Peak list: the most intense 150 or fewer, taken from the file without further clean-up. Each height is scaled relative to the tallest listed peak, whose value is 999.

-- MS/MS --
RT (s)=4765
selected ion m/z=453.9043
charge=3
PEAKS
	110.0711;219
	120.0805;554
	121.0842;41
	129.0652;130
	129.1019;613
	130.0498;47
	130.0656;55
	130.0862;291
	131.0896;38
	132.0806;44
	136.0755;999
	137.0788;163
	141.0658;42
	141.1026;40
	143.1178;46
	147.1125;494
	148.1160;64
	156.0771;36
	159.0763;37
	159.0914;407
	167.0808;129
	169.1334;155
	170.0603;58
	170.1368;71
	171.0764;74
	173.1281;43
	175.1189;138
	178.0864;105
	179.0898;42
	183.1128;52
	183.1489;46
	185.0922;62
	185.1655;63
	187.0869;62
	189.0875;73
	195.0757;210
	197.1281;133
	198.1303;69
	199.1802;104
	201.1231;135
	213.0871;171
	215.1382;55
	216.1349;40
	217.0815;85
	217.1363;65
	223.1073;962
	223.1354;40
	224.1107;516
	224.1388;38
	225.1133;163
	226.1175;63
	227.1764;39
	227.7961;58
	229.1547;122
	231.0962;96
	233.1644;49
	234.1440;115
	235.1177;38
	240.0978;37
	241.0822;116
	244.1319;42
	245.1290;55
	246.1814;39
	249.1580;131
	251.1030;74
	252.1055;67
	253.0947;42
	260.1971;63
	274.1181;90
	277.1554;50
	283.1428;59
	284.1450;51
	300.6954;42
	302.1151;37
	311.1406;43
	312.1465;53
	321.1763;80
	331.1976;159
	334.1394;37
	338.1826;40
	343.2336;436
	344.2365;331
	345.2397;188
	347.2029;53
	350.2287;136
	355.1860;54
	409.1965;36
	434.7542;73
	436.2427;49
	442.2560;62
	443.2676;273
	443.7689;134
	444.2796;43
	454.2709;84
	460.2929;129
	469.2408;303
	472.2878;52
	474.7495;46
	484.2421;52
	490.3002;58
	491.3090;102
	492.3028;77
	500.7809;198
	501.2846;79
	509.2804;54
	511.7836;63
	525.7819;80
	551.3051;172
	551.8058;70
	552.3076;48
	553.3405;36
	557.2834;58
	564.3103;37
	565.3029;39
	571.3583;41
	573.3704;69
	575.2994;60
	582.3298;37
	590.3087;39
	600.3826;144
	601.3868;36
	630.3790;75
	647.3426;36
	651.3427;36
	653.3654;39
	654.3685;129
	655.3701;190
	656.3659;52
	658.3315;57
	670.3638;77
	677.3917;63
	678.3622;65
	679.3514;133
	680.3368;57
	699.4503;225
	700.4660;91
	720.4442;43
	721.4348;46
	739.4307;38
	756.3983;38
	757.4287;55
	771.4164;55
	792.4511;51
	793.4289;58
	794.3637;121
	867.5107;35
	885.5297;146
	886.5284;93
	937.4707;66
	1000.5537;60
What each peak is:
* 147.11 = y(1)
* 234.14 = y(2)
* 331.20 = y(3)
* 444.28 = y(4)
* 600.38 = y(5)
* 300.70 = y(5)++
* 699.45 = y(6)
* 350.23 = y(6)++
* 885.53 = y(7)
* 443.27 = y(7)++
* 1000.55 = y(8)
* 500.78 = y(8)++
* 551.31 = y(9)++
* 129.10 = y(1)-H2O
* 130.09 = y(1)-NH3
* 216.13 = y(2)-H2O
* 867.51 = y(7)-H2O
* 434.75 = y(7)-NH3++
* 241.08 = b(2)-H2O
* 231.10 = a(2)
* 442.26 = WVR internal
* 557.28 = DWVR internal
* 159.09 = imm W
* 131.09 = y(1)-NH3 isotope
* 148.12 = y(1) isotope
* 443.77 = y(7)++ isotope
* 501.28 = y(8)++ isotope
* 551.81 = y(9)++ isotope
* 552.31 = y(9)++ 2nd isotope
* 601.39 = y(5) isotope
* 886.53 = y(7) isotope
Plausible peptides:
1. EETDWVRLPSK, very high
Modifications: none
Elemental formula: C60H94N16O20
Calculated monoisotopic mass: 1358.6830 Da
Mass error: +5.9 ppm
Share of listed intensity explained: 27%
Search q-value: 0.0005
Organism: Mus musculus
Neutral mass: 1358.691 Da
Order not fixed by the main ion series: none

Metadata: The sample was prepared from Mus musculus. Protein digestion was performed with trypsin. The instrument in this experiment was Orbitrap Exploris 480; ions were fragmented by HCD.